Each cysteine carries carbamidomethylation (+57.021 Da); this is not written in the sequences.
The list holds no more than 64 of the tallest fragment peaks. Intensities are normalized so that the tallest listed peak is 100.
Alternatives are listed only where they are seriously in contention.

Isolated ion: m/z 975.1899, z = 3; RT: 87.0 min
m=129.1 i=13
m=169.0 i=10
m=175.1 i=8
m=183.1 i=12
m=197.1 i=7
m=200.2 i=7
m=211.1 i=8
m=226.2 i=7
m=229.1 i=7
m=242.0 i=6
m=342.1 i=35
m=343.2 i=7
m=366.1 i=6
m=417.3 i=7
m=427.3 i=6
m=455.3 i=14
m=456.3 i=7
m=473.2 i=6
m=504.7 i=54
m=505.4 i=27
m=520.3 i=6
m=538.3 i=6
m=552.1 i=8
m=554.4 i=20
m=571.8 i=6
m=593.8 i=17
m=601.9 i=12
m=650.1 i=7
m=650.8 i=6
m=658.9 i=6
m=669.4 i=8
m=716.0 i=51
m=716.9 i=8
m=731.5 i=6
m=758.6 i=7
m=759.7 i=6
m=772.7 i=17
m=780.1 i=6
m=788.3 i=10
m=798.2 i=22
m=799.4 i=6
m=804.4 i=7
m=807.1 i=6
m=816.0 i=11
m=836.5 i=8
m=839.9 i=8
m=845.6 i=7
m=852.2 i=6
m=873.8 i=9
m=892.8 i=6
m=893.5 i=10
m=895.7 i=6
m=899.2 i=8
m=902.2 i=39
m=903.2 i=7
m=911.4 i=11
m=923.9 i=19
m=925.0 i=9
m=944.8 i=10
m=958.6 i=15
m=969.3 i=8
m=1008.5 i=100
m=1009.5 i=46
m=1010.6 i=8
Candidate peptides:
1) LDLLKPHGVETINLSDGIPIEDHLER (prob. 0.99)
Chemical formula: C129H211N35O42
Calculated mass: 2922.5451 Da
Precursor mass error: +1.0 ppm
Share of listed intensity explained: 60%
Neutral mass: 2922.548 Da
Order not fixed by the main ion series: L1-D2, K5-I12, D16-G17, L24-E25
Fragment matches: y1 = 175.1, b2-H2O = 211.1, b2 = 229.1, b3 = 342.1, y3 = 417.3, a4 = 427.3, b4 = 455.3, y8^2 = 504.7, y4 = 554.4, b17^3 or y16-H2O^3 = 601.9, b12^2 = 658.9, y5 = 669.4, b13^2 = 716.0, b14^2 = 772.7, y6 = 798.2, y6+i = 799.4, y14^2 = 804.4, b15^2 = 816.0, b23^3 = 836.5, b17^2 = 902.2, y7 = 911.4, b18^2 = 958.6, y8 = 1008.5, y8+i = 1009.5

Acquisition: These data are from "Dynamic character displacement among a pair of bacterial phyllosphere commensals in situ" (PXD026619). Species in the dataset: Rhizobium sp. Leaf68 and Sphingomonas sp. Leaf257. Cell pellets lysed in urea with sonication, reduced, alkylated, trypsin digested, C18 desalted; analysed by nanoUPLC on Orbitrap Fusion Tribrid, 3% ACN/0.1% FA resolubilization. The peptides come from proteins digested with trypsin. Mass spectrometer Orbitrap Fusion, fragmentation HCD. Expect fragment mass errors of up to 0.5 m/z.